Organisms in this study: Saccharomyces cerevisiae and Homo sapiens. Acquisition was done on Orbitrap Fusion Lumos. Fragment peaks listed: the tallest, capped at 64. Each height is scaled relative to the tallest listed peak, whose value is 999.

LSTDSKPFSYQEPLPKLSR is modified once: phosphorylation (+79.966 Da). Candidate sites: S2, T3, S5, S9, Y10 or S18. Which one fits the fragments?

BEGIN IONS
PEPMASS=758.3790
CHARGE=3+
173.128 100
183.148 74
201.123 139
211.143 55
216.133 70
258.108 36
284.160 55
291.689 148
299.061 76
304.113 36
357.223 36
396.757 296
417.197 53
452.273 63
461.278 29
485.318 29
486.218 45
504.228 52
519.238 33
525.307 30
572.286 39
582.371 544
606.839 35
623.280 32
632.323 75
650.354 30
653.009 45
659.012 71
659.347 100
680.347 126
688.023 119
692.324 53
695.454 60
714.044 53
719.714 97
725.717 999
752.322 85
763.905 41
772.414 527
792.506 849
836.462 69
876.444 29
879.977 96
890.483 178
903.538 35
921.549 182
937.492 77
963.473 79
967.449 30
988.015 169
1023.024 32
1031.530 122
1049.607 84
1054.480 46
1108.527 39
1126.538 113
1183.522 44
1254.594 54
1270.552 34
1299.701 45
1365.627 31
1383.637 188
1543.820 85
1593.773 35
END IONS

Putting the modification on S18 matches y5 at 680.347, y7 at 890.483 and b12 at 1383.637; putting it on Y10 does not. The site that agrees with y5 at 680.347, y7 at 890.483 and b12 at 1383.637 is S18 and not S9. Fits S18, not S5: y5 at 680.347, y7 at 890.483 and b12 at 1383.637. Answer: S18 (LSTDSKPFSYQEPLPKLS(+79.97)R).

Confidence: 99%
Fragment matches: 173.128 (a2), 183.148 (internal PL-CO), 201.123 (b2), 211.143 (internal PL), 216.133 (internal SK), 258.108 (internal QE), 284.160 (b3-H2O), 291.689 (y5-H3PO4++), 304.113 (internal STD), 357.223 (y3-H3PO4), 396.757 (y7-H3PO4++), 417.197 (b4), 461.278 (y8-H3PO4++), 485.318 (y4-H3PO4), 486.218 (b5-H2O), 504.228 (b5), 525.307 (y9-H3PO4++), 582.371 (y5-H3PO4), 606.839 (y10-H3PO4++), 623.280 (internal PFSYQ), 632.323 (b6), 650.354 (y11-H3PO4++), 680.347 (y5), 692.324 (b12++), 695.454 (y6-H3PO4), 725.717 (precursor-H3PO4+++), 752.322 (internal PFSYQE), 772.414 (y13-H3PO4++), 792.506 (y7-H3PO4), 836.462 (y14-H3PO4++), 876.444 (b8), 879.977 (y15-H3PO4++), 890.483 (y7), 921.549 (y8-H3PO4), 937.492 (y16-H3PO4++), 963.473 (b9), 988.015 (y17-H3PO4++), 1031.530 (y18-H3PO4++), 1049.607 (y9-H3PO4), 1108.527 (b10-H2O), 1126.538 (b10), 1254.594 (b11), 1299.701 (y11-H3PO4), 1365.627 (b12-H2O), 1383.637 (b12), 1543.820 (y13-H3PO4), 1593.773 (b14)